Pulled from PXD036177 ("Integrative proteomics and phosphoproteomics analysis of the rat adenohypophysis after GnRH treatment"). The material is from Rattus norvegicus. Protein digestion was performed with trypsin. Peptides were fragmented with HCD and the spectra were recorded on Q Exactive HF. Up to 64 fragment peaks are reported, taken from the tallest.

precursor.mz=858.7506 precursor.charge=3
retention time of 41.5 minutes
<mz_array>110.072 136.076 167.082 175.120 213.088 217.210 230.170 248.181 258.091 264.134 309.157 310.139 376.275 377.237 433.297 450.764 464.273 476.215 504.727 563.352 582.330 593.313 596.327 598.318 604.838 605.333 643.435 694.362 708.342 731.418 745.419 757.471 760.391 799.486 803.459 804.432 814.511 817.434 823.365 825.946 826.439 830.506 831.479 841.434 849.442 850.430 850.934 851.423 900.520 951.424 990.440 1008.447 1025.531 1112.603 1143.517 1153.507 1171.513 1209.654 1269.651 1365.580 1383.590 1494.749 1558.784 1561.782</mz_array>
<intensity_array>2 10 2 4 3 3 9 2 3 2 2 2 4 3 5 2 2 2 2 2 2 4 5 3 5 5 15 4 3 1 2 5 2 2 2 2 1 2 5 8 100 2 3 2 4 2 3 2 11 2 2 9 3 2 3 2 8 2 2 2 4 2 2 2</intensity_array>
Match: [TMT6plex]-DFSEDQGYPDPPN[Ammonia-loss]PC[Carbamidomethyl]PLGK[TMT6plex] (prob. 0.70)
Observed mass: 2573.230 Da
Peak labels:
mz,ion
376.275,y1
433.297,y2
643.435,y4
803.459,y5
900.520,y6
450.764,y6²⁺
596.327,y9²⁺
708.342,b4
823.365,b5
951.424,b6
1008.447,b7
1171.513,b8
1383.590,b10
990.440,b7-H2O
1153.507,b8-H2O
1365.580,b10-H2O
464.273,a2
1143.517,a8
310.139,int(PDP)
136.076,imm(Y)
230.170,tag ion